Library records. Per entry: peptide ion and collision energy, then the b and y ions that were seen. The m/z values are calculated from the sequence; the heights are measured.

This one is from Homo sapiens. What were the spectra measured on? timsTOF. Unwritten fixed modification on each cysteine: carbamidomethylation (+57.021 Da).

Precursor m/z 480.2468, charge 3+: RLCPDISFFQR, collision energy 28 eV
```
303.178 [37] = y2,
430.223 [30] = b3,
450.246 [85] = y3,
597.314 [30] = y4,
642.303 [100] = b5,
684.346 [98] = y5,
797.430 [42] = y6
```

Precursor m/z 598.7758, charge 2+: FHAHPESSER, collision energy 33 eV
```
285.135 [85] = b2,
356.172 [86] = b3,
478.226 [40] = y4,
493.231 [74] = b4,
590.283 [100] = b5,
704.321 [58] = y6,
719.326 [36] = b6,
806.358 [15] = b7,
841.380 [44] = y7,
912.417 [45] = y8
```

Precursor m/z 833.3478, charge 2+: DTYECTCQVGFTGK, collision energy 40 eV
```
204.134 [73] = y2,
305.182 [59] = y3,
380.145 [54] = b3,
452.250 [100] = y4,
509.188 [43] = b4,
509.272 [59] = y5,
608.340 [54] = y6,
669.218 [58] = b5,
736.399 [52] = y7,
770.266 [47] = b6,
896.429 [39] = y8,
930.297 [31] = b7,
997.477 [40] = y9,
1058.355 [20] = b8,
1157.508 [25] = y10,
1286.550 [41] = y11
```

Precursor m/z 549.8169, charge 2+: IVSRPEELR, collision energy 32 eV
```
288.203 [66] = y2,
417.246 [33] = y3,
456.293 [77] = b4,
643.341 [43] = y5,
682.388 [100] = b6,
811.431 [77] = b7,
886.474 [43] = y7,
924.515 [50] = b8
```

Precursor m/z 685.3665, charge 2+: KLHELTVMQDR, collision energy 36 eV
```
379.245 [40] = b3,
418.204 [73] = y3,
508.288 [100] = b4,
549.245 [86] = y4,
621.372 [79] = b5,
648.313 [53] = y5,
749.361 [80] = y6,
821.488 [64] = b7,
862.445 [46] = y7,
991.488 [77] = y8,
1128.547 [26] = y9,
1195.614 [10] = b10
```

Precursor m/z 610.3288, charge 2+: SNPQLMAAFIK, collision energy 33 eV
```
407.265 [36] = y3,
478.302 [37] = y4,
549.340 [100] = y5,
680.380 [78] = y6,
793.464 [67] = y7,
1018.575 [36] = y9
```

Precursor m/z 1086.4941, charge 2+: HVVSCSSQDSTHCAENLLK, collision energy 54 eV
```
237.135 [53] = b2,
336.203 [100] = b3,
423.235 [92] = b4,
487.324 [91] = y4,
687.404 [48] = y6,
1000.415 [69] = b9,
1087.447 [98] = b10,
1287.600 [42] = y11
```

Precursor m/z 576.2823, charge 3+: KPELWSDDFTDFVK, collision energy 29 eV
```
468.282 [45] = b4,
508.277 [100] = y4,
609.324 [33] = y5,
654.361 [41] = b5,
741.333 [75] = b12++,
741.393 [32] = b6,
756.393 [17] = y6,
856.420 [39] = b7,
871.420 [26] = y7,
971.447 [27] = b8,
1073.479 [47] = y9
```

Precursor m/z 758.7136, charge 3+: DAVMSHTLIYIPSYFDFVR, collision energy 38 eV
```
421.256 [100] = y3,
515.753 [80] = y8++,
683.351 [37] = y5,
742.319 [29] = b7,
846.414 [64] = y6,
855.403 [42] = b8,
933.446 [27] = y7,
968.487 [29] = b9,
1030.499 [58] = y8,
1131.550 [8] = b10
```

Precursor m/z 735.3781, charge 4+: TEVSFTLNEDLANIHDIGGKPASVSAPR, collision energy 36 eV
```
392.719 [86] = y8++,
430.241 [69] = y4,
616.341 [21] = y6,
627.844 [60] = y13++,
665.314 [52] = b6,
687.378 [42] = y7,
696.373 [87] = y14++,
784.431 [54] = y8,
809.937 [10] = y16++,
845.455 [56] = y17++,
892.441 [26] = b8,
901.997 [60] = y18++,
959.511 [60] = y19++,
1024.032 [61] = y20++,
1026.569 [100] = y11,
1081.053 [55] = y21++,
1136.511 [50] = b10,
1139.653 [23] = y12,
1188.119 [64] = y23++,
1254.680 [36] = y13
```

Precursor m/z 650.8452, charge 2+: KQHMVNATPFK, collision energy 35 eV
```
257.161 [7] = b2,
391.234 [48] = y3,
492.282 [69] = y4,
525.260 [77] = b4,
563.319 [21] = y5,
624.329 [34] = b5,
677.362 [100] = y6,
738.372 [37] = b6,
776.430 [38] = y7,
809.409 [59] = b7,
907.471 [33] = y8,
910.456 [21] = b8,
1007.509 [7] = b9,
1044.530 [74] = y9,
1154.578 [15] = b10,
1172.588 [51] = y10
```